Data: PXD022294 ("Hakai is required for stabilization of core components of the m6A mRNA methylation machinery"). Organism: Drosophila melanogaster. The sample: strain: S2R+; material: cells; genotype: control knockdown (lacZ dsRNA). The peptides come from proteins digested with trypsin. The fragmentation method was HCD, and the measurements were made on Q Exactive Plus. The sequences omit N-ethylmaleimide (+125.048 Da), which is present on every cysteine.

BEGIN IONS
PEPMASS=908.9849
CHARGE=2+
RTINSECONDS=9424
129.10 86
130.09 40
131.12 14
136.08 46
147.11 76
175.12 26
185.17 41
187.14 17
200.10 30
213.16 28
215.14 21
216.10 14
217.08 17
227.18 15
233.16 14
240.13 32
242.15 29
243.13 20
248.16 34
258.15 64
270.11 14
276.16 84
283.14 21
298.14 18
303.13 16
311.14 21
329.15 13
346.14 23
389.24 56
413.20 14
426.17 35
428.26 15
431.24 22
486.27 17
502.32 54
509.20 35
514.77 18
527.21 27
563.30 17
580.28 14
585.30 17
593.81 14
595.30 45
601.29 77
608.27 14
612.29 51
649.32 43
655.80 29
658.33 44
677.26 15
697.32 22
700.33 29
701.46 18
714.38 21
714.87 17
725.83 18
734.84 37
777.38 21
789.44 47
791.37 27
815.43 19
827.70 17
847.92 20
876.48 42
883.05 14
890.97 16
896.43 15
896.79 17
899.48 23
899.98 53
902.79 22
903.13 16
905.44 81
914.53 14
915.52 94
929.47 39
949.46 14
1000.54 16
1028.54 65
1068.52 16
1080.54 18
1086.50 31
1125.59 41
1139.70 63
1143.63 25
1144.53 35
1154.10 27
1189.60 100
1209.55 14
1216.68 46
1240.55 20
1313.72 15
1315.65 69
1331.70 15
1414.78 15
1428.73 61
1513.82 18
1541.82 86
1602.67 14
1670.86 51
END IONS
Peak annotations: y1-H2O 129.10 | b14 1541.82 | y2 276.16 | b5 601.29 | y1 147.11 | b12 1315.65 | b9 1028.54 | y2-H2O 258.15 | b13 1428.73 | y3 389.24 | y4 502.32 | p-H2O^2 899.98 | b15 1670.86 | y7 789.44 | y11 1216.68 | b12^2 658.33 | b12-H2O^2 649.32 | y1-NH3 130.09 | b8 929.47 | b6 714.38 | b7 815.43 | a14 1513.82 | b9^2 514.77 | b4 486.27 | b13^2 714.87 | a9 1000.54 | y12 1331.70 | b11^2 593.81
Best hit: SRIEDITNVGTELIEK, very high, 99%
Matched intensity: 41% | Order not shown by the fragments: S1-E4, G10-T11